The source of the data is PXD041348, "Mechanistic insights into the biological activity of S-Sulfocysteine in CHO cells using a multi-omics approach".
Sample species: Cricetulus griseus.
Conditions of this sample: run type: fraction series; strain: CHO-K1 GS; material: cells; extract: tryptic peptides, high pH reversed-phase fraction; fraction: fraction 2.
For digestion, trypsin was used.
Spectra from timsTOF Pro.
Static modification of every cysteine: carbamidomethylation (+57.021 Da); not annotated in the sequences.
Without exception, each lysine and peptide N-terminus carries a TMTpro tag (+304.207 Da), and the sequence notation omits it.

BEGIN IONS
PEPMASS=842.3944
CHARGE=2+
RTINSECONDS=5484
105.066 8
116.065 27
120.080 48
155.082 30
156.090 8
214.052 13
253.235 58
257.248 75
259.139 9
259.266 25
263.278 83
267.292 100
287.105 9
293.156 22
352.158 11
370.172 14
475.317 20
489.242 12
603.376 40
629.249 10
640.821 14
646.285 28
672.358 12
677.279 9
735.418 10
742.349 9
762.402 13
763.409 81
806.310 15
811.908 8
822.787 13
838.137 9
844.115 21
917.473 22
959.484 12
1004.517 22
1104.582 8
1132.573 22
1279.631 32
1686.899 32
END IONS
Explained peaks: 475.317 -> b2 +AV | 603.376 -> b3 +Q | 763.409 -> b4 +C | 917.473 -> b6 +PG | 1004.517 -> b7 +S | 1132.573 -> b8 +Q | 1279.631 -> b9 +F | 806.310 -> y7-H2O | 1104.582 -> a8 | 370.172 -> internal PGSQ | 646.285 -> internal PGSQFE | 120.080 -> immonium F
Candidate: AVQCPGSQFECP
ID confidence: 0.99
Other candidates: none in contention
Modifications: only the fixed ones
Formula: C65[13C]7H111N17[15N]2O23S2
Precursor error: +1.5 ppm
Cleavages seen: 7 of 11
From protein: Progranulin (Grn, A0A8C2QF35)
Precursor neutral mass: 1682.774 Da
Cleavage: one end was not made by the enzyme
Stretches of unproven order: A1-V2, P5-G6, E10-P12